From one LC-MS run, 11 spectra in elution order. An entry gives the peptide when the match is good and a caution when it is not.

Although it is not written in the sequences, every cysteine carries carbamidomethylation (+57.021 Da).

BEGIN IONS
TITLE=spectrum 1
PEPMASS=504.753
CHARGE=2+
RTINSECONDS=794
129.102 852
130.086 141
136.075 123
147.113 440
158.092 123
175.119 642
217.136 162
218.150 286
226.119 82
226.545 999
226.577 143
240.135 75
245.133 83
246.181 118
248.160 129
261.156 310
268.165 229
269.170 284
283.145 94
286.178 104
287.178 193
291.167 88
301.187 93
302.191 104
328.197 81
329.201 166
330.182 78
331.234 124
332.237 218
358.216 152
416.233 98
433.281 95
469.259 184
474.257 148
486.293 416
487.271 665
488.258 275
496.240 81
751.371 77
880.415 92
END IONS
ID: KEYNPETK (90%)
Calculated mass: 1007.4924 Da | Source protein: Glycogen synthase (glgA, H9UAQ9) | Species: Fervidobacterium pennivorans | Order taken from the database: Y3-N4, P5-E6
Interpreted peaks: 129.10 y_1-H2O; 130.09 y_1-NH3; 136.08 imm(Y); 147.11 y_1; 240.14 b_2-H2O; 248.16 y_2; 474.26 y_4; 496.24 parent-NH3++; 751.37 y_6; 880.42 y_7

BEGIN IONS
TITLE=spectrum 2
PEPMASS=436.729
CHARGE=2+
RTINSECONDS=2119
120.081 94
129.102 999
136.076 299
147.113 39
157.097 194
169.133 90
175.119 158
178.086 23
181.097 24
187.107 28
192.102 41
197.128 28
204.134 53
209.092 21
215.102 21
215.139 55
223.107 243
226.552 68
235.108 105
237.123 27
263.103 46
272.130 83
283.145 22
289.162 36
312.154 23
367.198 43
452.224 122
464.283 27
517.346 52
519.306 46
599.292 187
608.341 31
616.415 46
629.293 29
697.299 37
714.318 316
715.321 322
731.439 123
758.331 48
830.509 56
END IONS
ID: YTFSVQK (30%)
Interpreted peaks: 120.08 imm(F); 129.10 y_1-H2O; 136.08 imm(Y); 147.11 y_1; 237.12 a_2; 608.34 y_5

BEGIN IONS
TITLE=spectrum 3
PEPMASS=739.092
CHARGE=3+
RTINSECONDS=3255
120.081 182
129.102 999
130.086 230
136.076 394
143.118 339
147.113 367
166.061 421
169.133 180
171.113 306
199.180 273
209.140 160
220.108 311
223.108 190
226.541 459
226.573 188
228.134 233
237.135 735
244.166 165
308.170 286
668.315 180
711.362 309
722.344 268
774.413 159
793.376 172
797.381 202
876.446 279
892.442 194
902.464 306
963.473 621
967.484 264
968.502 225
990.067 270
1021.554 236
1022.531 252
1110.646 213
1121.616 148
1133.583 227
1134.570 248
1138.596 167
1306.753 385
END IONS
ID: VHAIIHTHPVYSTIVSVTLK (90%)
Calculated mass: 2214.2525 Da | Source protein: Ribulose-5-phosphate 4-epimerase-like epimerase or aldolase (Ferpe_0843, H9UBR6) | Species: Fervidobacterium pennivorans | Order taken from the database: V1-H2, I4-H8, P9-V10, Y11-L19
Interpreted peaks: 129.10 y_1-H2O; 130.09 y_1-NH3; 136.08 imm(Y); 147.11 y_1; 209.14 a_2; 237.14 b_2; 308.17 b_3; 990.07 y_18++; 1110.65 y_10; 1306.75 y_12

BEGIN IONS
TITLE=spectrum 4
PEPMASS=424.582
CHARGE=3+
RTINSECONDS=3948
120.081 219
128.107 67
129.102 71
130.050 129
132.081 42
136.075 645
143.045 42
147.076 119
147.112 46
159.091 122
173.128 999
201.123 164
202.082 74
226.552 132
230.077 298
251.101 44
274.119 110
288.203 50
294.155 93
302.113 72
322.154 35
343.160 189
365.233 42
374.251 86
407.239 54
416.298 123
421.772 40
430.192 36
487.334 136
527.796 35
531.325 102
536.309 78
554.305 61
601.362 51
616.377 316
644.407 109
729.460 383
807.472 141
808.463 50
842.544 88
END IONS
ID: SINN[+0.9840]ILEIARK (50%); alternatively SIN[+0.9840]NILEIARK (50%)
Source protein: Ferritin (Ferpe_0764, H9UBI8) | Species: Fervidobacterium pennivorans
Interpreted peaks for the first candidate: 129.10 y_1-H2O; 147.11 y_1; 173.13 a_2; 201.12 b_2; 202.08 int(NN[+0.9840]-CO); 230.08 int(NN[+0.9840]); 343.16 int(INN[+0.9840]); 365.23 y_6++; 374.25 y_3; 421.77 y_7++; 430.19 b_4; 487.33 y_4; 527.80 y_9-NH3++; 536.31 y_9++; 554.31 b_10-H2O++; 616.38 y_5; 729.46 y_6; 842.54 y_7

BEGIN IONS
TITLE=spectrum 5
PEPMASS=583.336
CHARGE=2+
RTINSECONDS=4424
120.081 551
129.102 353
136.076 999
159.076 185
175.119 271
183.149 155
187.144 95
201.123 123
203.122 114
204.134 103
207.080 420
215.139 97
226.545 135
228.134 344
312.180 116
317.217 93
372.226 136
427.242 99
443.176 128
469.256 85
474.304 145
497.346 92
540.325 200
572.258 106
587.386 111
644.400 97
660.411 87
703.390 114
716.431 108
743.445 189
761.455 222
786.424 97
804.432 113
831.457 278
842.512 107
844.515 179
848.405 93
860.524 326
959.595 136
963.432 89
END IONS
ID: KIAAIYTVVMG (99%)
Calculated mass: 1164.6577 Da | Source protein: Cell division protein FtsA (Ferpe_0379, H9UAH6) | Species: Fervidobacterium pennivorans | Order taken from the database: K1-I5, M10-G11
Interpreted peaks: 136.08 imm(Y); 207.08 y_2; 372.23 b_7-H2O++; 497.35 b_5; 660.41 b_6; 743.45 b_7-H2O; 761.46 b_7; 842.51 b_8-H2O; 860.52 b_8; 959.60 b_9

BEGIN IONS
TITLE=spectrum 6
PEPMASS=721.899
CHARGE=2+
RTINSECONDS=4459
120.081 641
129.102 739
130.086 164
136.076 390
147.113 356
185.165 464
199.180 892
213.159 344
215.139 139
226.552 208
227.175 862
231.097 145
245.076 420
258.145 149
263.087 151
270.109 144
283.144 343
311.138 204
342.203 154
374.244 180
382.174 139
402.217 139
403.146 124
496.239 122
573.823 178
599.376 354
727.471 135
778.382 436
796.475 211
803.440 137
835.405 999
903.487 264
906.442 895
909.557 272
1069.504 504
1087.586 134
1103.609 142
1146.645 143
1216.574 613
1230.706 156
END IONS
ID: IKCPVVVLIGTED (80%)
Interpreted peaks: 245.08 y_2-H2O; 263.09 y_2; 402.22 b_3; 403.15 y_4-H2O; 796.48 b_7; 909.56 b_8

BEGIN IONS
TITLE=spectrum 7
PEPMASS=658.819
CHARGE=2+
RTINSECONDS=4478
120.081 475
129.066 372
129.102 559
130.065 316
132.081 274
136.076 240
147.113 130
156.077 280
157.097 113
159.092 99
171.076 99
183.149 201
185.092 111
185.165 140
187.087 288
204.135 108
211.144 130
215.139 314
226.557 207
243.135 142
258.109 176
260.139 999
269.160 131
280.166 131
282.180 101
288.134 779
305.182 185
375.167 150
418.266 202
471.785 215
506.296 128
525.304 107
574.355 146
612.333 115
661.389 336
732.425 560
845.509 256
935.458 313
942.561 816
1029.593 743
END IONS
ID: LEGNDFCIVLH (40%)
Interpreted peaks: 120.08 imm(F); 156.08 y_1; 215.14 a_2; 243.14 b_2; 269.16 y_2

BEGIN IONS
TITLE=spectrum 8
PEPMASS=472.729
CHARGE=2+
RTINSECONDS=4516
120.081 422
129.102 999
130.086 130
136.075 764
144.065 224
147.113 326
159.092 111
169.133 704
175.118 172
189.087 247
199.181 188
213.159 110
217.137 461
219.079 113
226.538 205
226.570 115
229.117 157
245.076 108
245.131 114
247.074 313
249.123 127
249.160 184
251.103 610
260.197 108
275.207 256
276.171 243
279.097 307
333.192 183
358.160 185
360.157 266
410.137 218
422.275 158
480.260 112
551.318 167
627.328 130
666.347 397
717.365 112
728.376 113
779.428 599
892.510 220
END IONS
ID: DTTFFWK (95%)
Calculated mass: 943.4440 Da | Source protein: Fibronectin type-III domain-containing protein (Ferpe_1845, H9UEF3) | Species: Fervidobacterium pennivorans | Order taken from the database: D1-T2
Interpreted peaks: 120.08 imm(F); 129.10 y_1-H2O; 130.09 y_1-NH3; 147.11 y_1; 159.09 imm(W); 189.09 a_2; 333.19 y_2; 480.26 y_3; 627.33 y_4; 728.38 y_5

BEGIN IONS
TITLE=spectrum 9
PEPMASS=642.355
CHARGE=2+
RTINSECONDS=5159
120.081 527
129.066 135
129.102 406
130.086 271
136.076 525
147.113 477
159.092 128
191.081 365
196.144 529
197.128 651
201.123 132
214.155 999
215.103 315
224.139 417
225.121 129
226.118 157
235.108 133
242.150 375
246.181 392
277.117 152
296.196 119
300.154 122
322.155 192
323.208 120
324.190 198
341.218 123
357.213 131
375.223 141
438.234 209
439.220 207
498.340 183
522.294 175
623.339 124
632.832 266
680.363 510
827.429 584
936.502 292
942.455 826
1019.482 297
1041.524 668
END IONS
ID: SADLLVLAYYR (60%)
Interpreted peaks: 136.08 imm(Y)

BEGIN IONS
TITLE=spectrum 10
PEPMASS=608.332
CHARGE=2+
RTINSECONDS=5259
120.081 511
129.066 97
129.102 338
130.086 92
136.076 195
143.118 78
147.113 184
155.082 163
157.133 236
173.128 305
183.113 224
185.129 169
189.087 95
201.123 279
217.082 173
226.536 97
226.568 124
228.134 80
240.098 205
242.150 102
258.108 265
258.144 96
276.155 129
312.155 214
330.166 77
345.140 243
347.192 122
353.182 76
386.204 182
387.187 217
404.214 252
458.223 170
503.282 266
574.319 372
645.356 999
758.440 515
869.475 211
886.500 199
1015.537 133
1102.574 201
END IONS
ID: LSEQIAAVQEK (99%)
Calculated mass: 1214.6507 Da | Source protein: Uncharacterized protein (Ferpe_1916, H9UEM2) | Species: Fervidobacterium pennivorans | Order taken from the database: none
Interpreted peaks: 129.10 y_1-H2O; 130.09 y_1-NH3; 147.11 y_1; 157.13 int(IA-CO); 173.13 a_2; 183.11 b_2-H2O; 185.13 int(IA); 189.09 int(SE-CO); 201.12 b_2; 217.08 int(SE); 228.13 int(VQ); 240.10 int(EQ-H2O); 242.15 int(QI); 258.11 int(EQ); 258.14 y_2-H2O; 276.16 y_2; 312.16 b_3-H2O; 330.17 b_3; 345.14 int(SEQ); 386.20 y_3-H2O; 387.19 y_3-NH3; 404.21 y_3; 458.22 b_4; 503.28 y_4; 574.32 y_5; 645.36 y_6; 758.44 y_7; 869.48 y_8-NH3; 886.50 y_8; 1015.54 y_9; 1102.57 y_10

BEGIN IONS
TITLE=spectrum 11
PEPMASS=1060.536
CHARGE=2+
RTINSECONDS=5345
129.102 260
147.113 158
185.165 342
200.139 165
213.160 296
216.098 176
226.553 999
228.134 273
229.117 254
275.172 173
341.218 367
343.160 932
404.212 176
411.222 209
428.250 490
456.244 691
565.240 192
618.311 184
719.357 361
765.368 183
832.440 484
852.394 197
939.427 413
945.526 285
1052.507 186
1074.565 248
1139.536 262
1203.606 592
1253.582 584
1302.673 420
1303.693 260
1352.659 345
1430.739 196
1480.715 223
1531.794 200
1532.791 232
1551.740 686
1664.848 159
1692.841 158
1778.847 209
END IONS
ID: IVQSCTQVEEILTDVEGAK selected as M+1 (99%)
Calculated mass: 2118.0515 Da | Source protein: Metal-dependent hydrolase related to alanyl-tRNA synthetase HxxxH domain protein (Ferpe_0979, H9UC46) | Species: Fervidobacterium pennivorans | Order taken from the database: I1-V2, D14-V15, G17-A18
Interpreted peaks: 129.10 y_1-H2O; 147.11 y_1; 185.17 a_2; 200.14 y_2-H2O; 213.16 b_2; 216.10 int(QS); 228.13 int(VQ); 229.12 int(VE); 275.17 y_3; 341.22 b_3; 404.21 y_4; 411.22 b_4-NH3; 428.25 b_4; 618.31 y_6; 719.36 y_7; 832.44 y_8; 945.53 y_9; 1074.57 y_10; 1203.61 y_11; 1302.67 y_12; 1430.74 y_13; 1531.79 y_14; 1532.79 y_14 13C; 1778.85 y_16

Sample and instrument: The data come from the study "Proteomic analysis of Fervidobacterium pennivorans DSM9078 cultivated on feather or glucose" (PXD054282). This one is from Fervidobacterium pennivorans DSM 9078. The sample: strain: DSM 9078; genome: CP003260. Digestion: trypsin. For these measurements the instrument was Orbitrap Exploris 480.